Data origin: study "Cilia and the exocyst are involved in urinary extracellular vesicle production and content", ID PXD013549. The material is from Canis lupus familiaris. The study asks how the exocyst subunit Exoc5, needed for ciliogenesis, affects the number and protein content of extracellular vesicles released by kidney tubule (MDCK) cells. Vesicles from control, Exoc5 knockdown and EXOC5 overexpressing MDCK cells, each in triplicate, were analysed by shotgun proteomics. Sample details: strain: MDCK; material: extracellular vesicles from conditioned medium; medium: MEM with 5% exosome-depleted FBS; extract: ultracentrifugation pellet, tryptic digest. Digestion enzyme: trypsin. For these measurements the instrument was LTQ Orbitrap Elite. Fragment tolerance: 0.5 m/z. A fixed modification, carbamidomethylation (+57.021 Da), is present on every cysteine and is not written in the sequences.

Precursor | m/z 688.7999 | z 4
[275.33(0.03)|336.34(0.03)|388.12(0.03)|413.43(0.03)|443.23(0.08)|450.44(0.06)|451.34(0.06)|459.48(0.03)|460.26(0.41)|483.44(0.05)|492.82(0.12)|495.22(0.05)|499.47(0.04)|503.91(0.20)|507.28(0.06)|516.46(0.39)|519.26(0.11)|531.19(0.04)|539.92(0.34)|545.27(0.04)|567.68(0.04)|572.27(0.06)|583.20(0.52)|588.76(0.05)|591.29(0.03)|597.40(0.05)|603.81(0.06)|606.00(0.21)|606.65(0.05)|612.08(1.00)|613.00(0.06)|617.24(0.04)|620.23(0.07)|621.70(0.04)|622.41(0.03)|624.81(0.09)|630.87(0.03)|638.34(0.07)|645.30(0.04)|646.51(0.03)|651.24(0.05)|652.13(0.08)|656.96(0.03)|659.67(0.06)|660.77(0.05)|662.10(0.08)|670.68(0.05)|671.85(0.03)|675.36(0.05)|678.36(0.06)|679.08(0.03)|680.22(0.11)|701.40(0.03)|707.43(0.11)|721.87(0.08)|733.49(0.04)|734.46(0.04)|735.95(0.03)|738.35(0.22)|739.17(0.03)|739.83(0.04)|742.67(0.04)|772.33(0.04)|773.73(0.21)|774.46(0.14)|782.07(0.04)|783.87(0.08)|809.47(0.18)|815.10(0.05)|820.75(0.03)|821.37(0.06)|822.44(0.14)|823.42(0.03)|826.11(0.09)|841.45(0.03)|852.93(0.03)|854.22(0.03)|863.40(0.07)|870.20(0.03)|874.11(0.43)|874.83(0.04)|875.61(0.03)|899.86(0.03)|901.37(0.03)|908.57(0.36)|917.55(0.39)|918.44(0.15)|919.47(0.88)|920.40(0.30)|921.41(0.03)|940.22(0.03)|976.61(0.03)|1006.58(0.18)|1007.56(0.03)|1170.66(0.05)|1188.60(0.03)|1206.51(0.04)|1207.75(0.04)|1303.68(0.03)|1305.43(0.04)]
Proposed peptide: RGGGDEESGEHHQVAAESPDSTDEQK (prob. 99%)
Molecular formula: C108H166N36O49; Calculated mass: 2751.1604 Da; Precursor error: +3.7 ppm; Share of listed intensity explained: 62%; Bond coverage: 14 of 25; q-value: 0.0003
What each peak is: {"y(2)": 275.33, "b(5)": 443.23, "b(14)^3": 492.82, "y(9)^2": 503.91, "b(15)^3": 516.46, "y(4)": 519.26, "b(16)^3": 539.92, "b(6)": 572.27, "b(17)^3": 583.20, "b(18)^3": 612.08, "b(12)^2": 624.81, "b(7)": 701.40, "y(6)": 707.43, "b(14)^2": 738.35, "b(15)^2": 773.73, "b(16)^2": 809.47, "y(7)": 822.44, "y(7) iso1": 823.42, "b(17)^2": 874.11, "b(18)-18^2": 908.57, "b(18)^2": 917.55, "y(8)": 919.47, "y(8) iso1": 920.40, "y(9)": 1006.58, "y(9) iso1": 1007.56, "y(11)-18": 1188.60, "y(11)": 1206.51, "b(25)^2": 1303.68}